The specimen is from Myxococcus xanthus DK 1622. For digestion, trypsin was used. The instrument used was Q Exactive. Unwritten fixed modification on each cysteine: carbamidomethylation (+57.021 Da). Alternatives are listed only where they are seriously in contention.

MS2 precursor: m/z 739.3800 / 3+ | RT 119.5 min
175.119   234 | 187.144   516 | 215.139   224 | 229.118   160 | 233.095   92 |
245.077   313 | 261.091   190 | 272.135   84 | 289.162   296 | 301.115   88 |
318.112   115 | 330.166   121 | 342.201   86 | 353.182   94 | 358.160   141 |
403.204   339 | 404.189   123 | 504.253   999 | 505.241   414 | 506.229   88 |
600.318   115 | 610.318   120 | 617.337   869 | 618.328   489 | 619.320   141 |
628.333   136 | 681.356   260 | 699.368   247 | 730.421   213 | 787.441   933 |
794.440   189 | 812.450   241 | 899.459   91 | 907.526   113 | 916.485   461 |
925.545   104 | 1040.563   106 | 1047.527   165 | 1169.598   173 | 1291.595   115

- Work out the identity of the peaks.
  504.253,y4
787.441,y7
617.337,y5
187.144,a2
916.485,y8
403.204,y3
245.077,internal DE
289.162,y2
681.356,b7-H2O
699.368,b7
812.450,b8
175.119,y1
215.139,b2
730.421,y6
261.091,internal EM
794.440,b8-H2O
1169.598,b11
1047.527,y9
229.118,internal LD
358.160,internal LDE
628.333,b6
330.166,b3
610.318,b6-H2O
318.112,internal MEG
1291.595,y11
907.526,b9-H2O
1040.563,b10
233.095,internal EM-CO
899.459,y8-NH3
301.115,internal DQG
342.201,internal LLD
272.135,y2-NH3

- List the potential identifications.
  TLDQGLALLDEMEGLLTNNR
Confidence: 0.99
Next best: -